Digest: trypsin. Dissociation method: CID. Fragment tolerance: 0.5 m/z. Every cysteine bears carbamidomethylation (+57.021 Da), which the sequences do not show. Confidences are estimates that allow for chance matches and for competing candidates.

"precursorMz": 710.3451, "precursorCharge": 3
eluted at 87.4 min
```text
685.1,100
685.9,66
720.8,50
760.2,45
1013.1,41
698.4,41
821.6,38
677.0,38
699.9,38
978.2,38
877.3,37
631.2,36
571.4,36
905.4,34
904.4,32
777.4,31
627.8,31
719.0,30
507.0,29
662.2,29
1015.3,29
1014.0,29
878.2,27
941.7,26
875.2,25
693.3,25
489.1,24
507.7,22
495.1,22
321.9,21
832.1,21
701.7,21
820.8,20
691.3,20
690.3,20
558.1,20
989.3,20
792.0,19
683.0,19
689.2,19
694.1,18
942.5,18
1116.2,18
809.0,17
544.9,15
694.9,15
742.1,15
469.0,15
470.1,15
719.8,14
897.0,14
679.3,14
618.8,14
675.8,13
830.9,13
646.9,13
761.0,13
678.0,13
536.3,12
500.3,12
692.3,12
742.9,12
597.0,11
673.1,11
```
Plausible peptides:
* VFEISLADLQGDEDQFFR | 99%
Modified residues: none
Formula: C96H141N23O32
Calculated monoisotopic mass: 2128.0113 Da
Matched intensity: 44%
Cleavages seen: 14 of 17
Neutral mass: 2128.013 Da
Labelled peaks: y11 2+ 685.1; y12 2+ 720.8; b7 760.2; y8 1013.1; b17 2+ 978.2; y15 2+ 877.3; y9 2+ 571.4; b16 2+ 904.4; y13 2+ 777.4; y10 2+ 627.8; y17 2+ 1015.3; y8 iso1 1014.0; y16 2+ 941.7; b8 875.2; b4 489.1; y2 321.9; y14 2+ 820.8; b5-H2O 558.1; b6 689.2; b10 1116.2; y3 469.0; b15 2+ 830.9; y4 597.0